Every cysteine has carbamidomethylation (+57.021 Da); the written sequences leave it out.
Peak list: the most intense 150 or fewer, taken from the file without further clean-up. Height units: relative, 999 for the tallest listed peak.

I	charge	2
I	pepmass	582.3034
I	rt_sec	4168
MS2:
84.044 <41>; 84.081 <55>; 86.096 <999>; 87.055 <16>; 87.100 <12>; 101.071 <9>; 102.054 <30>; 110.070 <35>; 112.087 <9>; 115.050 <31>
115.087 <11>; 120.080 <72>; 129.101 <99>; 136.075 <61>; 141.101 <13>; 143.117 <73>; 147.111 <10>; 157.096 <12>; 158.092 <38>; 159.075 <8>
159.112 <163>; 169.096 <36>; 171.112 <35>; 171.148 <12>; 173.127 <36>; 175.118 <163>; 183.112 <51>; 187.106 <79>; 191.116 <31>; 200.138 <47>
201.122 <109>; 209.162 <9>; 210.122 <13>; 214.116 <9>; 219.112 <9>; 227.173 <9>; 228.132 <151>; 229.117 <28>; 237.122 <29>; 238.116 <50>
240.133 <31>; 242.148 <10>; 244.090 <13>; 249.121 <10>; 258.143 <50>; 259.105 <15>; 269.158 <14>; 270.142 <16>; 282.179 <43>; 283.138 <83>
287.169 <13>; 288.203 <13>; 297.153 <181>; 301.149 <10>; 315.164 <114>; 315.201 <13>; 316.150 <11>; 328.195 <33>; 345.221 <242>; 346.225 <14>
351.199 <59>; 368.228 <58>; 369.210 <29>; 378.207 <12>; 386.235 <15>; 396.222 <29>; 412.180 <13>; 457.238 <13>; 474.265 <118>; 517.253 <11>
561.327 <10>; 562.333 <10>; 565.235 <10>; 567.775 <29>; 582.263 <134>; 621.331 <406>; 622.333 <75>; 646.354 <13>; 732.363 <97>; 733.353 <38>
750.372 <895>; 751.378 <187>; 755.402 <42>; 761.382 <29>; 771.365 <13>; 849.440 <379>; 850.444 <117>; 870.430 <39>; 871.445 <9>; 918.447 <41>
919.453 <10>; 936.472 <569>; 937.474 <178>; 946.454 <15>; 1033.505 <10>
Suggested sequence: GGLSVEFEGLR [good, 90%]
Elemental formula: C51H82N14O17
Bond coverage: 9 of 10
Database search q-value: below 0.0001
Organism: Streptococcus mutans
Neutral mass: 1162.592 Da
Assignments: 175.118 -> y1, 288.203 -> y2, 345.221 -> y3, 474.265 -> y4, 621.331 -> y5, 750.372 -> y6, 849.440 -> y7, 936.472 -> y8, 115.050 -> b2, 228.132 -> b3, 315.164 -> b4, 158.092 -> y1-NH3, 328.195 -> y3-NH3, 457.238 -> y4-NH3, 732.363 -> y6-H2O, 210.122 -> b3-H2O, 297.153 -> b4-H2O, 396.222 -> b5-H2O, 87.055 -> a2, 200.138 -> a3, 287.169 -> a4, 143.117 -> internal GL-CO, 159.112 -> internal SV-CO, 169.096 -> internal SV-H2O, 171.112 -> internal GL, 173.127 -> internal LS-CO, 183.112 -> internal LS-H2O, 187.106 -> internal SV, 201.122 -> internal LS, 229.117 -> internal VE, 240.133 -> internal GLS-H2O, 258.143 -> internal GLS, 316.150 -> internal SVE, 84.044 -> imm E-H2O, 86.096 -> imm L/I, 102.054 -> imm E, 112.087 -> imm R-NH3, 120.080 -> imm F, 87.100 -> imm L/I 13C, 346.225 -> y3 13C, 622.333 -> y5 13C, 751.378 -> y6 13C, 850.444 -> y7 13C, 937.474 -> y8 13C

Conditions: The biological source of the sample is Streptococcus mutans serotype C. The sample: material: cytoplasmic membrane; medium: Terleckyj defined medium; genotype: srtA deletion. The proteins were cleaved with trypsin. MS/MS acquired on Q Exactive HF.